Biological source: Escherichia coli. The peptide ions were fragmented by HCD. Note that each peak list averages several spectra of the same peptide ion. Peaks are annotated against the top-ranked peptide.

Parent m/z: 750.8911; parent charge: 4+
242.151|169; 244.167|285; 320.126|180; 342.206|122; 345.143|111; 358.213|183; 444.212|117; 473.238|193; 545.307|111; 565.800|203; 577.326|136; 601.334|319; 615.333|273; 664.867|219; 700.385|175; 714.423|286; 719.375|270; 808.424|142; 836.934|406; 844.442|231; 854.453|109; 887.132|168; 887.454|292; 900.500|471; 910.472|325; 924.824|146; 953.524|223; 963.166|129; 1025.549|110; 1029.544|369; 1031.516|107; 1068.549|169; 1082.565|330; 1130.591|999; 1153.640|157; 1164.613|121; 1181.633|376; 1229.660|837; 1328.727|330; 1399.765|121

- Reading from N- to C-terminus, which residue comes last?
  That is lysine (K).

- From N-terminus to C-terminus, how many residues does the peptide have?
  27 residues in total.

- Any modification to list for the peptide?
  No, none.

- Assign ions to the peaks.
  244.167 = y2; 358.213 = y3; 473.238 = y4; 601.334 = y5; 714.423 = y6; 900.500 = y7; 1029.544 = y8; 1130.591 = y9; 565.800 = y9 2+; 1229.660 = y10; 615.333 = y10 2+; 1399.765 = y12; 700.385 = y12 2+; 808.424 = y14 2+; 910.472 = y16 2+; 844.442 = y23 3+; 887.132 = y24 3+; 924.824 = y25 3+; 963.166 = y26 3+; 342.206 = b3; 1025.549 = b9; 1082.565 = b10; 1181.633 = b11; 836.934 = b16 2+; 1164.613 = b11-NH3; 1153.640 = a11; 242.151 = int LQ; 320.126 = int FGD; 345.143 = int GDTA; 887.454 = y24 3+ isotope

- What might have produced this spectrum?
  {"LDLQNGRIDGVFGDTAVVTEWLKDNPK": "99%"}

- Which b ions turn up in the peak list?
  b3, b9, b10, b11 and b16.

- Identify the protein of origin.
  Putative ABC transporter arginine-binding protein 2 (artI, P30859), residues 161 to 187.